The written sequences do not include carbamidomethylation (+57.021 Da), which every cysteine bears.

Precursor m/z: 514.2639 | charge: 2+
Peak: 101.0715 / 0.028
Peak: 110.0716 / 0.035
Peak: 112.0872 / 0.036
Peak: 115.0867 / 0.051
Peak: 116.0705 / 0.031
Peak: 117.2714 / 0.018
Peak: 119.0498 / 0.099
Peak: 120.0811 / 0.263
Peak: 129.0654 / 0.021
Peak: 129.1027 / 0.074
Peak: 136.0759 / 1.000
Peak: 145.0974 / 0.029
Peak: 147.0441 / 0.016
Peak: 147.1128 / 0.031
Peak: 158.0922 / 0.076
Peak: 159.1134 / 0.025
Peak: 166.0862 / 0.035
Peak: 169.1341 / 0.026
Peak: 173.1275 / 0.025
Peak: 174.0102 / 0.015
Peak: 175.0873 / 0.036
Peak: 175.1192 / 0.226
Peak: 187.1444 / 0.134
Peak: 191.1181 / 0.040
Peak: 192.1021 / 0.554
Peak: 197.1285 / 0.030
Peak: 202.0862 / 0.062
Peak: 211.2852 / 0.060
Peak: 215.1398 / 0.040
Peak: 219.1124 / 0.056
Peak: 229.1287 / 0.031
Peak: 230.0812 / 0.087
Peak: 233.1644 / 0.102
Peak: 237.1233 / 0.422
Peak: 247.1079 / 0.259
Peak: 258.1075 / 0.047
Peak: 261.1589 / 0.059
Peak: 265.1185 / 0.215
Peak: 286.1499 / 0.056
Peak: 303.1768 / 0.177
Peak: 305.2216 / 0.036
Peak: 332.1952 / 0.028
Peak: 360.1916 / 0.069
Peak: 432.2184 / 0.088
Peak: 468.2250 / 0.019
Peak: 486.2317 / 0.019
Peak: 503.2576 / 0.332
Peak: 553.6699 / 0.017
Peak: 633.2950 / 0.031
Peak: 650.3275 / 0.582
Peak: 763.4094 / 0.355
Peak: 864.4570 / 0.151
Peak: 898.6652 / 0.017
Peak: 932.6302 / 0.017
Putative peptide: YTIFAEGAR, 99%
PTMs: none
Mass error: -0.2 ppm
Explained intensity: 78%
Backbone bonds with an ion: 7 of 8
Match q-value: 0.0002
From protein: Electron transfer flavoprotein-ubiquinone oxidoreductase (fixC, Q0KC07)
Observed mass: 1026.513 Da
Fragment matches:
- 101.0715: internal-GA-CO
- 112.0872: imm R-NH3
- 120.0811: imm F
- 129.0654: internal-GA
- 136.0759: imm Y
- 158.0922: y1-NH3
- 175.1192: y1
- 187.1444: internal-TI-CO
- 191.1181: internal-FA-CO
- 197.1285: internal-TI-H2O
- 215.1398: internal-TI
- 219.1124: internal-FA
- 229.1287: y2-NH3
- 233.1644: internal-IF-CO
- 237.1233: a2
- 247.1079: b2-H2O
- 258.1075: internal-AEG
- 261.1589: internal-IF
- 265.1185: b2
- 286.1499: y3-NH3
- 303.1768: y3
- 332.1952: internal-IFA
- 360.1916: b3-H2O
- 432.2184: y4
- 486.2317: y5-NH3
- 503.2576: y5
- 633.2950: y6-NH3
- 650.3275: y6
- 763.4094: y7
- 864.4570: y8

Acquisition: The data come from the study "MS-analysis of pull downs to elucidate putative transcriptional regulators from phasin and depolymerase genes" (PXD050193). The sample material stems from Cupriavidus necator H16. Digestion was done with trypsin. MS instrument: Q Exactive HF. These are deconvoluted peaks, so an ion of higher charge, the precursor included, can appear at its 1+ m/z.